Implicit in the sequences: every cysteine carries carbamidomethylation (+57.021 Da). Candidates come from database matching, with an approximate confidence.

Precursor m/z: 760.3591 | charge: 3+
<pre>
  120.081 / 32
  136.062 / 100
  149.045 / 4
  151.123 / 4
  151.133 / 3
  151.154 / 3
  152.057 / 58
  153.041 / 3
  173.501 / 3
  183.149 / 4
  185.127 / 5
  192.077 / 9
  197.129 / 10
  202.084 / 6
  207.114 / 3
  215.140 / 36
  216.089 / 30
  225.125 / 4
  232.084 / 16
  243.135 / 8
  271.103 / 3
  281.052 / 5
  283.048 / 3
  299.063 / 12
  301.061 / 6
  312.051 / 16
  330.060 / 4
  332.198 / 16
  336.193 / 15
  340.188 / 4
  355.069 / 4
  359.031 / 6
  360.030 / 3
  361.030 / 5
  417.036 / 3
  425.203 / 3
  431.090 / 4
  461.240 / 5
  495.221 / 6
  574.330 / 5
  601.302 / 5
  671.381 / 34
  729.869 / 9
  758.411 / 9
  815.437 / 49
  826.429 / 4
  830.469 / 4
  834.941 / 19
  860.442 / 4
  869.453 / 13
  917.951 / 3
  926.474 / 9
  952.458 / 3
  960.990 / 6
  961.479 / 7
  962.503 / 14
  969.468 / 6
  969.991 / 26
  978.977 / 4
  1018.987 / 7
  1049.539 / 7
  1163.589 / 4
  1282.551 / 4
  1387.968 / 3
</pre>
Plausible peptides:
#1 ELSNS(+79.97)PLR(+10.01)ENSFGSPLEFR(+10.01) | 99%
Elemental formula: C83[13C]12H148N19[15N]8O35P
Theoretical neutral mass: 2278.0534 Da
Error: +0.9 ppm
Matched intensity: 47%
Measured neutral mass: 2278.055 Da
Stretches of unproven order: E1-L2, S3-S5, P6-L7, R8-E9
Interpreted peaks: 120.081 -> imm. F | 185.127 -> y1 | 202.084 -> int SN | 215.140 -> a2 | 225.125 -> b2-H2O | 243.135 -> b2 | 332.198 -> y2 | 336.193 -> y5++ | 340.188 -> int PLE | 461.240 -> y3 | 574.330 -> y4 | 671.381 -> y5 | 729.869 -> y12++ | 758.411 -> y6 | 815.437 -> y7 | 826.429 -> y14-NH3++ | 834.941 -> y14++ | 869.453 -> y15-H3PO4++ | 926.474 -> y16-H3PO4++ | 962.503 -> y8 | 969.991 -> y17-H3PO4++ | 1018.987 -> y17++ | 1049.539 -> y9 | 1163.589 -> y10

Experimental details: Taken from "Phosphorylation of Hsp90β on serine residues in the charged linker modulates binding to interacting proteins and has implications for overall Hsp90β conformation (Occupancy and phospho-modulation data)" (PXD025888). The specimen is from Homo sapiens. Mass spectrometer used: Orbitrap Fusion.